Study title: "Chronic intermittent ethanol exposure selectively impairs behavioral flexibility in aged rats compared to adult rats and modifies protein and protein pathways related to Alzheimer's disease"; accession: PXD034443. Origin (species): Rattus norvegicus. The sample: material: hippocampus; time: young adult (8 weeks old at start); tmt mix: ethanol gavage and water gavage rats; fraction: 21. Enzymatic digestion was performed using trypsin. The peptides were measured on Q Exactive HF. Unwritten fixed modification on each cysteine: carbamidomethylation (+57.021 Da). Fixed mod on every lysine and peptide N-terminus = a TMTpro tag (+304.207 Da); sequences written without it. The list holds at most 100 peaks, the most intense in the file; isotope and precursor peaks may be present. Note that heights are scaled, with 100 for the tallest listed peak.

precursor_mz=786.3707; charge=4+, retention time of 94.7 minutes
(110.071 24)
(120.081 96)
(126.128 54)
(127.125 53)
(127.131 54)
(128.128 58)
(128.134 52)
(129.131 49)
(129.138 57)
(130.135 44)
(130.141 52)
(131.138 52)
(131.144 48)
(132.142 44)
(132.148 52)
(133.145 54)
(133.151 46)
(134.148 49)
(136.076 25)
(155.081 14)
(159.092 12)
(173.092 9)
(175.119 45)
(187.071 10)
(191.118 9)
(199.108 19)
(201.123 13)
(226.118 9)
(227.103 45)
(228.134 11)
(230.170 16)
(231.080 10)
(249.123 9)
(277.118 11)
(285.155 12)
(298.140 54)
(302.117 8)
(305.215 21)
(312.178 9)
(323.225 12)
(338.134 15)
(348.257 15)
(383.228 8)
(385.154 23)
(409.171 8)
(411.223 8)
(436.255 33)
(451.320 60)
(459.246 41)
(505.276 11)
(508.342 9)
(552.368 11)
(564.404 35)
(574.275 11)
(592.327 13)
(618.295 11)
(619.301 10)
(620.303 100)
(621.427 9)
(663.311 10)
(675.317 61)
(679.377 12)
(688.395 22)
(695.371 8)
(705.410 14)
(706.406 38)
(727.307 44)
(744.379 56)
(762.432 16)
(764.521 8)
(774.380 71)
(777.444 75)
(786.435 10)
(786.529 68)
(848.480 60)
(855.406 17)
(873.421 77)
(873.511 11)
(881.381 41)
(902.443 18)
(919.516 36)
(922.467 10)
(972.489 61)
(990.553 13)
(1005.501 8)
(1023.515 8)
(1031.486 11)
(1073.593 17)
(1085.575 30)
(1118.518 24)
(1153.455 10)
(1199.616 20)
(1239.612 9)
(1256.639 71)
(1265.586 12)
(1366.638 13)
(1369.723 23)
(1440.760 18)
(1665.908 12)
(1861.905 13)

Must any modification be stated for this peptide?
The answer is yes: oxidation on M1 and oxidation on M6.

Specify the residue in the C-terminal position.
Arginine, i.e. R.

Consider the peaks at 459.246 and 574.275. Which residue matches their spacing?
Spacing 115.029 -> aspartate (D), residue mass 115.027.

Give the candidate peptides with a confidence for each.
M[Oxidation]CDPGM[Oxidation]TAFEPEALGNLVEGLDFHR (almost certain, 99%)

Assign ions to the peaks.
110.071  imm H
120.081  imm F
126.128  tag reporter
127.125  tag reporter
127.131  tag reporter
128.128  tag reporter
128.134  tag reporter
129.131  tag reporter
129.138  tag reporter
130.135  tag reporter
130.141  tag reporter
131.138  tag reporter
131.144  tag reporter
132.142  tag reporter
132.148  tag reporter
133.145  tag reporter
133.151  tag reporter
134.148  tag reporter
175.119  y1+
285.155  int(LGN)
298.140  int(PEA)
302.117  int(PGM[Oxidation])
305.215  cleaved tag
312.178  y2+
411.223  int(PEAL)
459.246  y3+
574.275  y4+
620.303  y11-NH3++
663.311  b3-CH4SO+
727.307  b3+
744.379  y6+
855.406  y7-H2O+
873.421  y7+
881.381  b5+
972.489  y8+
1085.575  y9+
1199.616  y10+
1239.612  y11-NH3+
1256.639  y11+
1369.723  y12+
1440.760  y13+

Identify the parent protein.
Calcium/calmodulin-dependent protein kinase type II subunit alpha (Camk2a, P11275), residues 372 to 396.

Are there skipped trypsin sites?
None.